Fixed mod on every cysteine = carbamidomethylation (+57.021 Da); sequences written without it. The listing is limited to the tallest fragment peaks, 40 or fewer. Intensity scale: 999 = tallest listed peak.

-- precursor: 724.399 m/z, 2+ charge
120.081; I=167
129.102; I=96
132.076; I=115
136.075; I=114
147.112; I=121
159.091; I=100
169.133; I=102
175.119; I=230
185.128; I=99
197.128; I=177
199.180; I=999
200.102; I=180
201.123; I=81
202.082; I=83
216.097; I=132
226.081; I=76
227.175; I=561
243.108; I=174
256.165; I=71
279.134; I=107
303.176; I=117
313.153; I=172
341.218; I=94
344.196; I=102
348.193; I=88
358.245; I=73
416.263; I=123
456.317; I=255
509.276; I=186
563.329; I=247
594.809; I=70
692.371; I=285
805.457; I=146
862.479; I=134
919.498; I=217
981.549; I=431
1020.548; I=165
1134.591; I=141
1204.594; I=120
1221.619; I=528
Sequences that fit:
- ILSNTNLEFLQR, probability 0.99
Mods: none; Calculated monoisotopic mass: 1446.7831 Da; Bonds covered: 10 of 11; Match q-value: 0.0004; Precursor neutral mass: 1446.783 Da; Order not shown by the fragments: none
Assignments: 120.081: imm. F, 175.119: y1, 199.180: a2, 201.123: internal LS, 202.082: internal SN, 216.097: internal NT, 227.175: b2, 303.176: y2, 416.263: y3, 563.329: y4, 692.371: y5, 805.457: y6, 919.498: y7, 1020.548: y8, 1134.591: y9, 1204.594: y10-NH3, 1221.619: y10

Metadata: Taxon: Arabidopsis thaliana. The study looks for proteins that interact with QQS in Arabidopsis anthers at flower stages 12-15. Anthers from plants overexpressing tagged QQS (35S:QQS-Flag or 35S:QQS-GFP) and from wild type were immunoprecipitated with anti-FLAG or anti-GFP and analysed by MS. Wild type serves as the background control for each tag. Sample conditions: material: anthers; time: flower stage 12-15; genotype: wild type; extract: anti-FLAG immunoprecipitation. For digestion, trypsin was used. The instrument in this experiment was LTQ; ions were fragmented by HCD.